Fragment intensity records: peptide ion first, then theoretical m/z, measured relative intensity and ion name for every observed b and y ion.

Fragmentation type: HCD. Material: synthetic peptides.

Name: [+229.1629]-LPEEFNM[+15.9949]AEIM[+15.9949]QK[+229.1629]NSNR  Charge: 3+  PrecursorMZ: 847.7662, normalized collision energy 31
175.119/909 "y1"
343.254/10000 "b1"
376.194/303 "y3"
490.237/303 "y4"
569.350/606 "b3"
618.340/606 "y8^2+"
698.392/909 "b4"
718.380/303 "y10^2+"
845.461/303 "b5"
959.504/606 "b6"

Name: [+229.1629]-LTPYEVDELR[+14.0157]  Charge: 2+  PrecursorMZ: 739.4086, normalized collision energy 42
189.135/10000 "y1"
302.219/8501 "y2"
343.254/9502 "b1"
431.261/7002 "y3"
444.302/6802 "b2"
546.288/600 "y4"
645.357/1300 "y5"
704.418/1600 "b4"
774.399/600 "y6"
833.461/2600 "b5"
932.529/300 "b6"
937.463/500 "y7"
1034.515/2300 "y8"
1047.556/1500 "b7"
1135.563/800 "y9"
1176.599/500 "b8"

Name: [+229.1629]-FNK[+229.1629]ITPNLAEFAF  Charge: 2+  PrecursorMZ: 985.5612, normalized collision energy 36
166.086/900 "y1"
237.123/1000 "y2"
377.239/700 "b1"
384.192/100 "y3"
491.282/400 "b2"
580.366/200 "b6^2+"
637.387/10000 "b7^2+"
693.929/7598 "b8^2+"
729.448/7700 "b9^2+"
793.969/8999 "b10^2+"
848.539/1300 "b3"
867.503/1200 "b11^2+"
903.022/300 "b12^2+"
961.624/1400 "b4"
1062.671/2000 "b5"
1273.767/500 "b7"
1386.851/200 "b8"
1457.888/100 "b9"
1586.931/100 "b10"

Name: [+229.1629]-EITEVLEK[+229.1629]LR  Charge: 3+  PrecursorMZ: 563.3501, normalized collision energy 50
175.119/7500 "y1"
288.203/1000 "y2"
323.234/700 "y3^2+"
359.213/10000 "b1"
444.297/2000 "y5^2+"
472.297/5498 "b2"
493.832/400 "y6^2+"
558.353/300 "y7^2+"
573.345/4199 "b3"
608.877/200 "y8^2+"
645.461/700 "y3"
702.387/8198 "b4"
757.466/1000 "b9^2+"
774.503/700 "y4"
801.456/2600 "b5"
887.588/800 "y5"
914.540/700 "b6"
986.656/500 "y6"
1043.582/500 "b7"
1115.699/400 "y7"
1216.746/700 "y8"
1329.830/200 "y9"

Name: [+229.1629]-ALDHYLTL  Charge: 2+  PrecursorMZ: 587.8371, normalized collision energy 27
233.150/1000 "y2"
333.692/3701 "b4^2+"
346.234/300 "y3"
415.224/10000 "b5^2+"
471.766/6802 "b6^2+"
522.290/3799 "b7^2+"
529.318/900 "b3"
646.356/100 "y5"
666.377/2600 "b4"
829.441/1100 "b5"
942.525/400 "b6"

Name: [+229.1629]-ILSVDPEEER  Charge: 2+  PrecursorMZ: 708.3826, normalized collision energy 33
175.119/1300 "y1"
304.162/1801 "y2"
343.254/3401 "b1"
433.204/700 "y3"
456.338/900 "b2"
543.370/800 "b3"
642.439/400 "b4"
659.299/10000 "y5"
757.466/6802 "b5"
774.326/100 "y6"
960.427/300 "y8"
983.561/200 "b7"
1112.604/200 "b8"
1241.646/100 "b9"

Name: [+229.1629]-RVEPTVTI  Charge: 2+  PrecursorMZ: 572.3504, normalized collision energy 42
132.102/3000 "y1"
233.150/6499 "y2"
332.218/100 "y3"
356.221/3301 "b4^2+"
386.271/2100 "b1"
406.745/10000 "b5^2+"
456.279/3601 "b6^2+"
485.340/300 "b2"
506.803/1500 "b7^2+"
530.318/300 "y5"
614.382/3401 "b3"
711.435/300 "b4"
812.483/5000 "b5"
911.551/1200 "b6"
1012.599/300 "b7"

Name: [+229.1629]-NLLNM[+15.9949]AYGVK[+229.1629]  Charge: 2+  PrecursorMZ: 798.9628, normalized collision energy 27
344.213/6001 "b1"
376.276/10000 "y1"
457.297/6001 "b2"
532.366/6001 "y3"
570.381/7998 "b3"
684.424/3999 "b4"
695.429/3999 "y4"
766.466/3999 "y5"
902.497/2000 "b6"
1027.544/3999 "y7"
1221.650/2000 "b9"

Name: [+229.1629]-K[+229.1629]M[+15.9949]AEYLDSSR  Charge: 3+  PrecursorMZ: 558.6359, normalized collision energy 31
175.119/2100 "y1"
262.151/200 "y2"
294.218/1100 "b1^2+"
349.183/9702 "y3"
367.735/500 "b2^2+"
403.254/400 "b3^2+"
464.210/500 "y4"
467.775/1500 "b4^2+"
577.294/500 "y5"
587.428/200 "b1"
605.849/800 "b6^2+"
663.362/10000 "b7^2+"
706.878/1200 "b8^2+"
740.357/1300 "y6"
750.394/1200 "b9^2+"
869.400/600 "y7"
940.437/700 "y8"
1087.472/200 "y9"